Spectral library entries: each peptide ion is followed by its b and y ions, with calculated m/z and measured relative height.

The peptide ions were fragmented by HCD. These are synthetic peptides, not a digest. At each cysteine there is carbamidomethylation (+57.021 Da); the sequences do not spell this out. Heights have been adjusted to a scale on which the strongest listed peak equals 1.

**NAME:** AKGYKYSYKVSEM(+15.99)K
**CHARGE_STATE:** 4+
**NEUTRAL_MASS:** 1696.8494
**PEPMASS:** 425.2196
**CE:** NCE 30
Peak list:
147.113:0.31 <y1>; 200.139:0.29 <b2>; 255.615:0.05 <y4²⁺>; 257.161:0.06 <b3>; 274.663:0.05 <b5²⁺>; 294.148:0.49 <y2>; 305.149:0.06 <y5²⁺>; 356.195:0.11 <b6²⁺>
363.862:0.02 <b9³⁺>; 369.197:0.18 <y6²⁺>; 384.186:0.07 <y9³⁺>; 396.885:0.08 <b10³⁺>; 420.224:0.13 <b4>; 423.191:0.10 <y3>; 426.885:0.11 <y10³⁺>; 450.728:0.18 <y7²⁺>
494.244:0.87 <y8²⁺>; 500.246:0.90 <y12³⁺>; 510.223:1.00 <y4>; 542.945:0.29 <y13³⁺>; 545.290:0.60 <b9²⁺>; 548.319:0.18 <b5>; 575.776:0.46 <y9²⁺>; 609.291:0.63 <y5>
639.824:0.24 <y10²⁺>; 702.862:0.05 <b12²⁺>; 737.386:0.19 <y6>; 749.866:0.07 <y12²⁺>; 900.450:0.07 <y7>; 961.478:0.05 <b8>; 987.482:0.05 <y8>

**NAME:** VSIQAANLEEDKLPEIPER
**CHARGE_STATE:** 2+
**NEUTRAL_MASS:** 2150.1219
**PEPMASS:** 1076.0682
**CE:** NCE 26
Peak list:
175.119:0.08 <y1>; 401.214:0.56 <y3>; 428.250:0.03 <b4>; 499.287:0.05 <b5>; 514.298:0.21 <y4>; 570.325:0.05 <b6>; 643.341:0.02 <y5>; 684.367:0.05 <b7>
740.394:1.00 <y6>; 791.410:0.03 <y13²⁺>; 797.452:0.09 <b8>; 826.928:0.04 <y14²⁺>; 853.478:0.18 <y7>; 862.447:0.10 <y15²⁺>; 926.494:0.17 <b9>; 981.573:0.18 <y8>
983.018:0.11 <y17²⁺>; 1026.534:0.06 <y18²⁺>; 1055.537:0.05 <b10>; 1096.600:0.11 <y9>; 1170.564:0.06 <b11>; 1225.642:0.16 <y10>; 1298.659:0.10 <b12>; 1354.685:0.21 <y11>
1411.743:0.53 <b13>; 1467.769:0.10 <y12>; 1581.812:0.15 <y13>; 1637.838:0.09 <b15>; 1652.849:0.13 <y14>; 1723.886:0.08 <y15>; 1750.922:0.17 <b16>; 1851.945:0.02 <y16>
1977.017:0.02 <b18>

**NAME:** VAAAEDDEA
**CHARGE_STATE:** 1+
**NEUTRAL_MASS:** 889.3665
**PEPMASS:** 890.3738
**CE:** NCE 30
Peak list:
171.113:0.39 <b2>; 219.098:0.05 <y2>; 242.150:1.00 <b3>; 313.187:0.42 <b4>; 334.124:0.06 <y3>; 442.230:0.21 <b5>; 449.151:0.07 <y4>; 557.257:0.16 <b6>
578.194:0.11 <y5>; 649.231:0.08 <y6>; 672.284:0.21 <b7>; 720.268:0.06 <y7>; 791.305:0.02 <y8>; 801.326:0.07 <b8>

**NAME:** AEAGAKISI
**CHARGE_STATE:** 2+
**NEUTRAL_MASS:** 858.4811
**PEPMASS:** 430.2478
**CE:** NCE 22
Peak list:
132.102:0.09 <y1>; 201.087:1.00 <b2>; 219.134:0.10 <y2>; 272.124:0.13 <b3>; 329.146:0.02 <b4>; 330.208:0.07 <y7²⁺>; 332.218:0.01 <y3>; 364.701:0.01 <b8²⁺>
394.729:0.04 <y8²⁺>; 400.183:0.02 <b5>; 460.313:0.05 <y4>; 531.350:0.04 <y5>; 588.372:0.26 <y6>; 641.362:0.06 <b7>; 659.409:0.82 <y7>; 728.394:0.06 <b8>
788.451:0.02 <y8>

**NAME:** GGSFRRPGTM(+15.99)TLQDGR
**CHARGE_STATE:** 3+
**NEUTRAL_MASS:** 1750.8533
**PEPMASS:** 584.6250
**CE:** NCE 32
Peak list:
175.119:0.03 <y1>; 202.082:0.01 <b3>; 232.140:1.00 <y2>; 331.180:0.06 <b6²⁺>; 347.167:0.03 <y3>; 475.226:0.08 <y4>; 505.252:0.02 <b5>; 532.259:0.02 <b10²⁺>
546.261:0.03 <y10²⁺>; 582.783:0.03 <b11²⁺>; 588.310:0.09 <y5>; 624.312:0.02 <y11²⁺>; 639.325:0.02 <b12²⁺>; 661.353:0.02 <b6>; 689.358:0.10 <y6>; 702.362:0.02 <y12²⁺>
703.354:0.04 <b13²⁺>; 760.867:0.63 <b14²⁺>; 789.378:0.03 <b15²⁺>; 1091.515:0.01 <y10>

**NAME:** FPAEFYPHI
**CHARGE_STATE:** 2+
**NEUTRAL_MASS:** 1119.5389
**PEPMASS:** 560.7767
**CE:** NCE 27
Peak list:
132.102:0.06 <y1>; 245.128:0.17 <b2>; 269.161:0.09 <y2>; 316.166:0.05 <b3>; 366.214:0.36 <y3>; 445.208:0.12 <b4>; 487.243:1.00 <y8²⁺>; 495.229:0.07 <b8²⁺>
529.277:0.06 <y4>; 592.277:0.04 <b5>; 676.345:0.12 <y5>; 755.340:0.08 <b6>; 805.388:0.16 <y6>; 852.393:0.08 <b7>; 876.425:0.45 <y7>; 973.478:0.12 <y8>

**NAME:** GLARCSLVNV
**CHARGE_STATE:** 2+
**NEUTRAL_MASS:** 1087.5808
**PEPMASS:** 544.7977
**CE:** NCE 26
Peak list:
118.086:0.07 <y1>; 171.113:0.03 <b2>; 232.129:0.52 <y2>; 323.160:0.01 <b6²⁺>; 331.198:0.06 <y3>; 379.703:0.10 <b7²⁺>; 398.251:0.02 <b4>; 429.237:0.09 <b8²⁺>
486.258:0.08 <b9²⁺>; 558.282:0.02 <b5>; 645.314:0.07 <b6>; 758.398:0.49 <b7>; 857.466:1.00 <b8>; 918.483:0.03 <y8>; 971.509:0.13 <b9>

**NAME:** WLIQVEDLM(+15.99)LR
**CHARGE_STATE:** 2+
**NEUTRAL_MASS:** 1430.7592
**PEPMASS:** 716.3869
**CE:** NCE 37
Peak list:
175.119:0.18 <y1>; 288.203:0.09 <y2>; 300.171:1.00 <b2>; 413.255:0.11 <b3>; 435.238:0.06 <y3>; 541.313:0.03 <b4>; 548.323:0.24 <y4>; 663.349:0.17 <y5>
792.392:0.31 <y6>; 891.460:0.39 <y7>; 1019.519:0.22 <y8>; 1132.603:0.19 <y9>; 1245.687:0.04 <y10>

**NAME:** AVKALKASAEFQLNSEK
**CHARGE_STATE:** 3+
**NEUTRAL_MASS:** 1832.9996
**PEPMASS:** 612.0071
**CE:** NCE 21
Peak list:
147.113:0.14 <y1>; 171.113:0.35 <b2>; 276.155:0.04 <y2>; 299.208:0.08 <b3>; 341.734:0.04 <b7²⁺>; 359.690:0.04 <y6²⁺>; 363.187:0.10 <y3>; 370.245:0.06 <b4>
385.250:0.02 <b8²⁺>; 420.769:0.06 <b9²⁺>; 433.224:0.24 <y7²⁺>; 477.230:0.24 <y4>; 483.329:0.20 <b5>; 485.290:0.31 <b10²⁺>; 497.746:0.04 <y8²⁺>; 533.264:0.06 <y9²⁺>
558.824:0.26 <b11²⁺>; 576.780:0.06 <y10²⁺>; 590.314:0.39 <y5>; 622.854:0.33 <b12²⁺>; 676.346:0.12 <y12²⁺>; 679.396:0.14 <b13²⁺>; 682.461:0.06 <b7>; 718.373:0.37 <y6>
732.888:0.26 <y13²⁺>; 736.417:0.08 <b14²⁺>; 768.407:0.96 <y14²⁺>; 832.454:1.00 <y15²⁺>; 844.454:0.12 <b16²⁺>; 865.441:0.31 <y7>; 969.573:0.06 <b10>; 994.484:0.12 <y8>
1152.553:0.04 <y10>

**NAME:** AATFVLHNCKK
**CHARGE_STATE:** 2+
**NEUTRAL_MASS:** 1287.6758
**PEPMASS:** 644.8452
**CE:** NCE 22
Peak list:
143.081:0.07 <b2>; 147.113:0.32 <y1>; 244.129:0.22 <b3>; 275.208:0.10 <y2>; 391.198:0.22 <b4>; 435.238:0.13 <y3>; 449.750:0.06 <y7²⁺>; 490.266:0.37 <b5>
523.284:0.40 <y8²⁺>; 549.281:0.46 <y4>; 571.792:0.25 <b10²⁺>; 573.808:1.00 <y9²⁺>; 603.350:0.18 <b6>; 609.327:0.16 <y10²⁺>; 686.340:0.83 <y5>; 740.409:0.31 <b7>
799.424:0.86 <y6>; 854.452:0.13 <b8>; 898.493:0.38 <y7>; 1014.483:0.14 <b9>; 1045.561:0.13 <y8>; 1142.578:0.41 <b10>; 1146.609:0.07 <y9>

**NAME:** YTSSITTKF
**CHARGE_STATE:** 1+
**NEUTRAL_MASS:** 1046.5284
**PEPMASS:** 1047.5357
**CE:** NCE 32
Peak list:
265.118:0.59 <b2>; 294.181:0.66 <y2>; 395.229:0.39 <y3>; 439.182:0.42 <b4>; 496.277:1.00 <y4>; 552.266:0.14 <b5>; 609.361:0.13 <y5>; 653.314:0.23 <b6>
783.425:0.18 <y7>

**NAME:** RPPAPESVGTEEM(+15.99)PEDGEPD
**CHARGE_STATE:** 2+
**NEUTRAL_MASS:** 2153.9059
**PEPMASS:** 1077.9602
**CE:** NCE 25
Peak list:
231.098:1.00 <y2>; 254.161:0.06 <b2>; 360.140:0.02 <y3>; 417.162:0.02 <y4>; 422.251:0.14 <b4>; 532.189:0.02 <y5>; 625.804:0.02 <b12²⁺>; 648.346:0.05 <b6>
699.322:0.06 <b13²⁺>; 735.378:0.03 <b7>; 747.848:0.01 <b14²⁺>; 758.284:0.35 <y7>; 812.370:0.07 <b15²⁺>; 834.447:0.15 <b8>; 869.883:0.13 <b16²⁺>; 891.468:0.03 <b9>
898.394:0.11 <b17²⁺>; 905.319:0.04 <y8>; 962.915:0.79 <b18²⁺>; 992.516:0.05 <b10>; 1011.441:0.03 <b19²⁺>; 1034.362:0.02 <y9>; 1121.559:0.08 <b11>; 1250.601:0.12 <b12>
1321.474:0.02 <y12>; 1397.637:0.44 <b13>; 1623.732:0.04 <b15>; 1733.669:0.01 <y16>; 1738.759:0.02 <b16>; 1795.780:0.01 <b17>; 1924.823:0.13 <b18>

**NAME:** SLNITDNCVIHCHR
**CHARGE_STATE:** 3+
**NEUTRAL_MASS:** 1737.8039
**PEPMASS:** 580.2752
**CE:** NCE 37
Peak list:
175.119:0.59 <y1>; 201.123:0.54 <b2>; 305.137:0.10 <y4²⁺>; 312.178:0.19 <y2>; 315.166:0.20 <b3>; 361.679:0.05 <y5²⁺>; 472.209:0.54 <y3>; 491.229:0.10 <y7²⁺>
548.250:0.26 <y8²⁺>; 605.764:0.13 <y9²⁺>; 609.267:1.00 <y4>; 656.288:0.32 <y10²⁺>; 712.830:0.08 <y11²⁺>; 722.352:0.70 <y5>; 769.851:0.04 <y12²⁺>; 821.420:0.31 <y6>
981.451:0.17 <y7>; 1095.494:0.13 <y8>; 1210.520:0.12 <y9>; 1311.568:0.19 <y10>